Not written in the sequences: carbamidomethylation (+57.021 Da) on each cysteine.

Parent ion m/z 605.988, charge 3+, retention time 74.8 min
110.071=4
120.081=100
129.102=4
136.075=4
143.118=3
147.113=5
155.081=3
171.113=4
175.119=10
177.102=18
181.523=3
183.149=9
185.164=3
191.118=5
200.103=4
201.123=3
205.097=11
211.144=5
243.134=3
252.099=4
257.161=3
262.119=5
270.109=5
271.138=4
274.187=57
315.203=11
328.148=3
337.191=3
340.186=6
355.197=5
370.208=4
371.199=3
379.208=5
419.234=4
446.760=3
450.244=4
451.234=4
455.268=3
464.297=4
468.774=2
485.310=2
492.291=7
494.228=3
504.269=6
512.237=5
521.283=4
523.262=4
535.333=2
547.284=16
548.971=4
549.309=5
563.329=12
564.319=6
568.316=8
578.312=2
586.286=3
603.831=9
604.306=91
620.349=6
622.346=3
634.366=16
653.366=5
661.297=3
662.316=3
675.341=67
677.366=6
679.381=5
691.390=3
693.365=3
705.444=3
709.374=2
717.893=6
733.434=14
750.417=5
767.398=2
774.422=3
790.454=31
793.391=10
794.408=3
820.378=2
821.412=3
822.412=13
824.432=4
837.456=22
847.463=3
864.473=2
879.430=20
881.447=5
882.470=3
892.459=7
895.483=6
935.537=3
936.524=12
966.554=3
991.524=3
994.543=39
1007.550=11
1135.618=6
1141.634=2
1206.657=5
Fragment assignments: y1 +R (175.119) | y2 +V (274.187) | y5 +GTD (547.284) | y6 +G (604.306) | y7 +A (675.341) | y8 +F (822.412) | y9 +G (879.430) | b2 +IG (171.113) | b4 +AH (379.208) | b5 +L (492.291) | b6 +A (563.329) | b7 +A (634.366) | b8 +V (733.434) | b9 +G (790.454) | b11 +FG (994.543) | y2-NH3 (257.161) | y3-H2O (371.199) | a2 (143.118) | a5 (464.297) | a6 (535.333) | a8 (705.444) | a11 (966.554) | internal GF-CO (177.102) | internal GF (205.097) | internal GFG (262.119) | H immonium (110.071) | F immonium (120.081)
Best match: IGAHLAAVGFGFAGGTDVR
Reliability: 0.99
Calculated monoisotopic mass: 1814.9428 Da | Matched intensity: 62% | Cleavages seen: 14 of 18 | From protein: Transmembrane protein (TGME49_253370, S8GTD8) | Position in protein: 1644-1662 | Organism: Toxoplasma gondii | Order taken from the database: I1-G2, A3-H4, G15-D17

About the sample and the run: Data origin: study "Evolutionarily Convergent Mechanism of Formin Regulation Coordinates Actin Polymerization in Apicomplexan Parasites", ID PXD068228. The sample was sourced from Toxoplasma gondii ME49. The sample: strain: ME49; extract: in-gel tryptic digest. The digestion used trypsin. For these measurements the instrument was Orbitrap Eclipse.